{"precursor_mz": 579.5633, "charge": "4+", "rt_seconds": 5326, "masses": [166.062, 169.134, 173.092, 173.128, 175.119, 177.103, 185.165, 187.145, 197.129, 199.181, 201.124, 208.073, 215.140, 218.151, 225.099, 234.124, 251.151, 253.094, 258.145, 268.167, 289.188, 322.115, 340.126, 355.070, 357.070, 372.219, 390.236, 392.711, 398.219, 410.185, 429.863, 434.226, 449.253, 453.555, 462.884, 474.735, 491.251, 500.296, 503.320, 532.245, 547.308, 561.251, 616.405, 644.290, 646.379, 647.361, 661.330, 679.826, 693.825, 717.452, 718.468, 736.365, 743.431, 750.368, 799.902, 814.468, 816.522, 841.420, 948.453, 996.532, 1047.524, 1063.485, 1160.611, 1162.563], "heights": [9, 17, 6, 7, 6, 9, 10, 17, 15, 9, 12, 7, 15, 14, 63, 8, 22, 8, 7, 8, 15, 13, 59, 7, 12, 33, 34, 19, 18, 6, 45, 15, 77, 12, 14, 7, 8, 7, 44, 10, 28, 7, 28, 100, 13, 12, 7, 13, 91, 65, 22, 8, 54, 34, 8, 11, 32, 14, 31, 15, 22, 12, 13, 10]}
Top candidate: SHDPEEAIRHDVIVTIITAAK - 99%
Mods: none
Formula: C101H167N29O33
Calculated monoisotopic mass: 2314.2281 Da
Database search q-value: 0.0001
From protein: Sister chromatid cohesion protein PDS5 homolog A (PDS5A, Q29RF7)
Residues: 369-389
Taxon: Homo sapiens
Fragment matches: b11 2+ (644.290), b12 2+ (693.825), y7 (717.452), b2 (225.099), b3 (340.126), b11 3+ (429.863), y5 (503.320), y4 (390.236), b13 2+ (750.368), y8 (816.522), y6 (616.405), internal TI-CO (187.145), y3 (289.188), internal TI-H2O (197.129), internal TI (215.140), y2 (218.151), b12 3+ (462.884), b15-H2O 2+ (841.420), b3-H2O (322.115), y2-NH3 (201.124), internal HD (253.094), b14 2+ (799.902), internal TA (173.092)

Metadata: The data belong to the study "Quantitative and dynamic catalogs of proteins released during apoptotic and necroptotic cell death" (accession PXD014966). The sample was sourced from Homo sapiens. Conditions of this sample: time: 7 h; method: label-free. Protein cleavage by trypsin. Fragmentation mode: HCD.